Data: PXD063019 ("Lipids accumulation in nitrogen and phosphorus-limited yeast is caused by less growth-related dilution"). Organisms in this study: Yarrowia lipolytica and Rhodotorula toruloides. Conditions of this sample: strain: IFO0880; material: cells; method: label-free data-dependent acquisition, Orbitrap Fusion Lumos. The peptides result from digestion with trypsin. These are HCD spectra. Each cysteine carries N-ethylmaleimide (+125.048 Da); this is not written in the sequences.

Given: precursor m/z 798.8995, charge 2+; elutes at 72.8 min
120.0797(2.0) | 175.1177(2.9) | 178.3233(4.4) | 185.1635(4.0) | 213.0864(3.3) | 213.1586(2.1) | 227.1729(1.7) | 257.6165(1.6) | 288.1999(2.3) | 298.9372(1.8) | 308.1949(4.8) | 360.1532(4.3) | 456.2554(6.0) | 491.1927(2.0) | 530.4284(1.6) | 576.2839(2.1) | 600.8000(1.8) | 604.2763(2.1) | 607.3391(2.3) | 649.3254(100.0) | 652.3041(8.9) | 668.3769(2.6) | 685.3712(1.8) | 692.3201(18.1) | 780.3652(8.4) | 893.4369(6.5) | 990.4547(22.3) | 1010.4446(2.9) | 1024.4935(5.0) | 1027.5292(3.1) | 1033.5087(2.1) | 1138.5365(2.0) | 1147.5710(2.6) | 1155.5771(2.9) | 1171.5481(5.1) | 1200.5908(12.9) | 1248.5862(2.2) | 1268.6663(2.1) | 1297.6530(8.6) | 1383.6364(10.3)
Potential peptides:
1. EGLPPLPMTDEEIR (90%)
Modified residues: none | Elemental formula: C69H113N17O24S | Theoretical neutral mass: 1595.7865 Da | Precursor error: -1.3 ppm | Bond coverage: 5 of 13 | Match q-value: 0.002 | Observed mass: 1595.784 Da
Fragment annotation: y1 at 175.1177, y2 at 288.1999, int. LPP at 308.1949, y10++ at 600.8000, b6 at 607.3391, y11++ at 649.3254, y8 at 990.4547, b10-H2O at 1033.5087, y10 at 1200.5908, y11 at 1297.6530